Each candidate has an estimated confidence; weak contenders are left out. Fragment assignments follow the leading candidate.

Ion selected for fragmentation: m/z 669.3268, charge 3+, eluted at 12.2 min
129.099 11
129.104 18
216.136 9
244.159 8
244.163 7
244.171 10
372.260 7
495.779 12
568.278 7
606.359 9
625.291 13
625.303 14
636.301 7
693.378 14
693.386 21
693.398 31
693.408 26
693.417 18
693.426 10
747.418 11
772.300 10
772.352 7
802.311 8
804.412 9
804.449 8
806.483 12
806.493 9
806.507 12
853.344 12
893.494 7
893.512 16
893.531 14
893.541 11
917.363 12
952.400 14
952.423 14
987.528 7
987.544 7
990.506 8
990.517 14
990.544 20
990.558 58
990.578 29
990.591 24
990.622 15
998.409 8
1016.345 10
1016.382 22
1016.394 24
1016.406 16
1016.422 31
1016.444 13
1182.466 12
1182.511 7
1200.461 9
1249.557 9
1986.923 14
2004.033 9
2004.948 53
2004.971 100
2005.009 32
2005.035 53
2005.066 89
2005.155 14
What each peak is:
y2 +PK 244.163
y3 +K 372.260
y5 +FS 606.359
y6 +S 693.398
y7 +I 806.483
y8 +S 893.512
y9 +P 990.558
y9++ 495.779
y17+++ 636.301
b5 568.278
b6 +G 625.291
b7 +M(ox) 772.352
b9 +ED 1016.394
b11 +PS 1200.461
y1-H2O 129.104
b9-CH4SO 952.400
b9-H2O 998.409
b11-H2O 1182.466
b12-CH4SO 1249.557
Assignment: VPQENGM(ox)EDPSISFSKPK (confident)
Elemental formula: C86H136N22O31S | Monoisotopic mass: 2004.9463 Da | Mass error: +6.1 ppm | Share of listed intensity explained: 24% | Backbone bonds with an ion: 11 of 17 | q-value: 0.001 | Source protein: Nucleolar protein 56 (NOP56, O00567) | Protein positions: 490-507 | Measured neutral mass: 2004.959 Da

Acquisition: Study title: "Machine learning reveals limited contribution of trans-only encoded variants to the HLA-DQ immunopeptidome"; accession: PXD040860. Biological source: Homo sapiens. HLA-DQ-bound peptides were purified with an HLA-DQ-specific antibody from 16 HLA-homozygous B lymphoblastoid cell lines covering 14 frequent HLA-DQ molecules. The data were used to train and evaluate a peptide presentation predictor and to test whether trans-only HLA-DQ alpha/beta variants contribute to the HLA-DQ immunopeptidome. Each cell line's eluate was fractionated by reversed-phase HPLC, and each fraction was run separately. Was there a digestion step? No, the peptides were measured without protease treatment. Data were collected on TripleTOF 5600.